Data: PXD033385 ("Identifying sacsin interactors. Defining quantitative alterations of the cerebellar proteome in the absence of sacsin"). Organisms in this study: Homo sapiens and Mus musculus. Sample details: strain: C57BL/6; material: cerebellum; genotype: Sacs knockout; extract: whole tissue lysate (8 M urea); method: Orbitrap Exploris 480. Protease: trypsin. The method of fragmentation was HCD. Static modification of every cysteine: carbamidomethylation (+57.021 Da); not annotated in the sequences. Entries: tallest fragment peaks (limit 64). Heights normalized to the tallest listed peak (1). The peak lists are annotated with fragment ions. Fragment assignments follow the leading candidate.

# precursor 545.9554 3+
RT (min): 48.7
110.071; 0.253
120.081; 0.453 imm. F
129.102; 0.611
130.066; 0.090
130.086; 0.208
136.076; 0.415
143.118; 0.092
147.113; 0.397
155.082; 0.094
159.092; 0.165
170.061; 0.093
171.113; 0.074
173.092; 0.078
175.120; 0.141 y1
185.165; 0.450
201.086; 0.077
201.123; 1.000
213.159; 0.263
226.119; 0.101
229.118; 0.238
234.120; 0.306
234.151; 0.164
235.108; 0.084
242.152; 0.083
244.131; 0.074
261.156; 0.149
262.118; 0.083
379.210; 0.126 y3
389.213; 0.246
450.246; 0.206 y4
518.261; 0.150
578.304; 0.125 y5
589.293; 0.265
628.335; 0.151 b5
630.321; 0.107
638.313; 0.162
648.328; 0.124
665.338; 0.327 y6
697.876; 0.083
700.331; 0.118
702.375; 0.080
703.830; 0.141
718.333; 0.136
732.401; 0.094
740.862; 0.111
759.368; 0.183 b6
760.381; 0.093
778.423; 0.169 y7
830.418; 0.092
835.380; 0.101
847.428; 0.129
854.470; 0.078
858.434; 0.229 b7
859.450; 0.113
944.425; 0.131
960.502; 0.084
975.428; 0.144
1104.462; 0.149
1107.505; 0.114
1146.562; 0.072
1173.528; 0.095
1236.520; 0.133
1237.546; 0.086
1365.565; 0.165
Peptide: KLEQEMVLSQAFGR 99%
Chemical formula: C71H118N20O22S
Precursor mass error: -0.4 ppm
Share of listed intensity explained: 19%
Precursor neutral mass: 1634.844 Da
Order taken from the database: K1-E5, F12-G13